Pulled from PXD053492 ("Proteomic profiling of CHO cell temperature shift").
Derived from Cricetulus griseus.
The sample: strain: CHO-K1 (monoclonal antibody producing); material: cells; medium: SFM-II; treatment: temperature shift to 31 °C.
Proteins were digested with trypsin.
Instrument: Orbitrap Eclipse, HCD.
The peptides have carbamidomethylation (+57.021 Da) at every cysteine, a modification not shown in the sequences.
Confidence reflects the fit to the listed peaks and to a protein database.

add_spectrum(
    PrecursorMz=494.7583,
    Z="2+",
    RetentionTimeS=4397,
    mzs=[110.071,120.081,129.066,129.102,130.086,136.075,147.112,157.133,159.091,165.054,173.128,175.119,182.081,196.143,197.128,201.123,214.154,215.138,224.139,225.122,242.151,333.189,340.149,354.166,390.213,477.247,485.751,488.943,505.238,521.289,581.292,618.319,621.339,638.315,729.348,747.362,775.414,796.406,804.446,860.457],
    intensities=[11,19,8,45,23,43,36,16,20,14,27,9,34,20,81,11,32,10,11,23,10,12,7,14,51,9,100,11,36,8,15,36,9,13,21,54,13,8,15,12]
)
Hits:
* QLELDGWK | 99%
Modified residues: none | Chemical formula: C45H69N11O14 | Theoretical neutral mass: 987.5025 Da | Precursor error: -0.5 ppm | Explained intensity: 60% | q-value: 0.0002 | Protein match: tRNA methyltransferase 10 homolog C (Trmt10c, A0A9J7FXQ5) | Protein positions: 55-62 | Taxon: Cricetulus griseus | Measured neutral mass: 987.502 Da | Order not shown by the fragments: none
Matched peaks: {"147.11": "y1", "333.19": "y2", "390.21": "y3", "505.24": "y4", "618.32": "y5", "747.36": "y6", "860.46": "y7", "242.15": "b2", "129.10": "y1-18", "130.09": "y1-17", "729.35": "y6-18", "224.14": "b2-18", "225.12": "b2-17", "354.17": "b3-17", "581.29": "b5-18", "638.32": "b6-18", "214.15": "a2", "485.75": "precursor-18^2", "159.09": "Imm-W"}